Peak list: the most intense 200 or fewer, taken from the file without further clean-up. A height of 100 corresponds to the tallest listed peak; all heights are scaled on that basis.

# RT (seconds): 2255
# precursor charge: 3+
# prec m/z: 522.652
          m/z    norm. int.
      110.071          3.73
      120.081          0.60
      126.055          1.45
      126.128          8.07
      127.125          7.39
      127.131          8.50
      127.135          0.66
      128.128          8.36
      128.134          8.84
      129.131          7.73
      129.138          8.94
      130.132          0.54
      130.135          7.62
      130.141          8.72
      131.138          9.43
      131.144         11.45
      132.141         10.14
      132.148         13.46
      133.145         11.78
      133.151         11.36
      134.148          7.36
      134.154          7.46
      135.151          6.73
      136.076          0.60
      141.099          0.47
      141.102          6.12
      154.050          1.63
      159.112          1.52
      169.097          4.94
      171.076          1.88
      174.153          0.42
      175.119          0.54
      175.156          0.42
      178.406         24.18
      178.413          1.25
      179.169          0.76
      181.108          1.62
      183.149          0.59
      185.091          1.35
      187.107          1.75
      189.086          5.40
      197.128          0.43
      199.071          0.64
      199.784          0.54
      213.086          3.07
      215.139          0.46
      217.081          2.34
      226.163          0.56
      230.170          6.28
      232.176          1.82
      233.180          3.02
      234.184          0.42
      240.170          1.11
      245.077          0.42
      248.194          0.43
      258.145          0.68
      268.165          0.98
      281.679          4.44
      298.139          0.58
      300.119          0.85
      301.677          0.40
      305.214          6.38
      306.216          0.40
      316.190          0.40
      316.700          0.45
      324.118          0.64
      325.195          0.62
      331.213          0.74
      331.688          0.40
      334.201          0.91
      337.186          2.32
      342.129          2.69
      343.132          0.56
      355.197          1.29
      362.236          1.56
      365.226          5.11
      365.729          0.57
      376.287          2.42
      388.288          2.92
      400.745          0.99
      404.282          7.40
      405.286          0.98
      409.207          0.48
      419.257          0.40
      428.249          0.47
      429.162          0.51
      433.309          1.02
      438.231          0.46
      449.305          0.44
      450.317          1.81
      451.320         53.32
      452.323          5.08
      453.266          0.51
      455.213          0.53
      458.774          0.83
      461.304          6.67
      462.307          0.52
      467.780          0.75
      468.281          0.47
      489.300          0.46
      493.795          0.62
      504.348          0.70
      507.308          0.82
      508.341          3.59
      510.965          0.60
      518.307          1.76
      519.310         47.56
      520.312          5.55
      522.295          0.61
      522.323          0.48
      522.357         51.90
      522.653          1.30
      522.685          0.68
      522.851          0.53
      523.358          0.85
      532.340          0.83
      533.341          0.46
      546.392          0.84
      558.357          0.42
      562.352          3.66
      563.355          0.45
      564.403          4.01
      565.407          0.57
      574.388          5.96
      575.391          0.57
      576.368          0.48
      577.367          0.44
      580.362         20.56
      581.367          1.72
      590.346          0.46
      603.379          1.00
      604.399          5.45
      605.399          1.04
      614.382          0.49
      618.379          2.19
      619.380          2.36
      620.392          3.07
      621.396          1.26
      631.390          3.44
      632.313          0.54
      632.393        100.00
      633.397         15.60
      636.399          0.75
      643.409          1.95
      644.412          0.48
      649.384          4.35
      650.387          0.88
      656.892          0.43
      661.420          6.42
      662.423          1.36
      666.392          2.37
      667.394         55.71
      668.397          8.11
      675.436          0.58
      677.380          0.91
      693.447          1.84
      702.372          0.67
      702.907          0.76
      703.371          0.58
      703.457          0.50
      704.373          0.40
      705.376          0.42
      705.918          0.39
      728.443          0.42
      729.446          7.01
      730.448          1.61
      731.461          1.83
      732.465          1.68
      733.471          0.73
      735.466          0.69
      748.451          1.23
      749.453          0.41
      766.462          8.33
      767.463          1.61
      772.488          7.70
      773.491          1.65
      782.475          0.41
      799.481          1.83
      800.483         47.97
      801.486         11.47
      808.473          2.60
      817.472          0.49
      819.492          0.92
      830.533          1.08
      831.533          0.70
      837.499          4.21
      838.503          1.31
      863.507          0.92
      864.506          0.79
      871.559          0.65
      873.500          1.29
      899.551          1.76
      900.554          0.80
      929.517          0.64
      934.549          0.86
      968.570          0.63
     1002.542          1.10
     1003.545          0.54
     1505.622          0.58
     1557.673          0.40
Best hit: [TMTpro]-VDLPAVSEK[TMTpro]
Match probability: 99%
PTMs: a TMTpro tag on the N-terminus and a TMTpro tag on K9 | Monoisotopic mass: 1564.9322 Da | Share of listed intensity explained: 74% | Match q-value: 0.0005 | Protein match: Pyruvate kinase PKM (PKM, P14618) | Location: 216-224 | Taxon: Homo sapiens | Observed mass: 1564.934 Da
Fragment matches: 126.128 -> reporter; 127.125 -> reporter; 127.131 -> reporter; 127.135 -> reporter; 128.128 -> reporter; 128.134 -> reporter; 129.131 -> reporter; 129.138 -> reporter; 130.132 -> reporter; 130.135 -> reporter; 130.141 -> reporter; 131.138 -> reporter; 131.144 -> reporter; 132.141 -> reporter; 132.148 -> reporter; 133.145 -> reporter; 133.151 -> reporter; 134.148 -> reporter; 134.154 -> reporter; 135.151 -> reporter; 141.102 -> int PA-CO; 159.112 -> int VS-CO; 169.097 -> int PA; 187.107 -> int VS; 189.086 -> int SE-CO; 199.071 -> int SE-H2O; 217.081 -> int SE; 226.163 -> y(1)++; 258.145 -> int AVS; 268.165 -> int PAV; 281.679 -> y(2)-H2O++; 305.214 -> whole tag; 306.216 -> whole tag isotope; 325.195 -> y(3)-H2O++; 334.201 -> y(3)++; 355.197 -> int PAVS; 376.287 -> a(1); 404.282 -> b(1); 405.286 -> b(1) isotope; 419.257 -> y(5)++; 433.309 -> y(1)-H2O; 451.320 -> y(1); 452.323 -> y(1) isotope; 458.774 -> y(6)-H2O++; 467.780 -> y(6)++; 468.281 -> y(6)++ isotope; 519.310 -> b(2); 520.312 -> b(2) isotope; 522.653 -> parent+++; 562.352 -> y(2)-H2O; 563.355 -> y(2)-H2O isotope; 580.362 -> y(2); 581.367 -> y(2) isotope; 604.399 -> a(3); 605.399 -> a(3) isotope; 614.382 -> b(3)-H2O; 632.393 -> b(3); 633.397 -> b(3) isotope; 649.384 -> y(3)-H2O; 650.387 -> y(3)-H2O isotope; 667.394 -> y(3); 668.397 -> y(3) isotope; 729.446 -> b(4); 730.448 -> b(4) isotope; 748.451 -> y(4)-H2O; 749.453 -> y(4)-H2O isotope; 766.462 -> y(4); 767.463 -> y(4) isotope; 772.488 -> a(5); 773.491 -> a(5) isotope; 782.475 -> b(5)-H2O; 800.483 -> b(5); 801.486 -> b(5) isotope; 819.492 -> y(5)-H2O; 837.499 -> y(5); 838.503 -> y(5) isotope; 871.559 -> a(6); 899.551 -> b(6); 900.554 -> b(6) isotope; 934.549 -> y(6); 968.570 -> b(7)-H2O

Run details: Sampled organism(s): Homo sapiens. Digested with trypsin. Fragmentation was carried out by HCD, with Orbitrap Fusion Lumos as the instrument.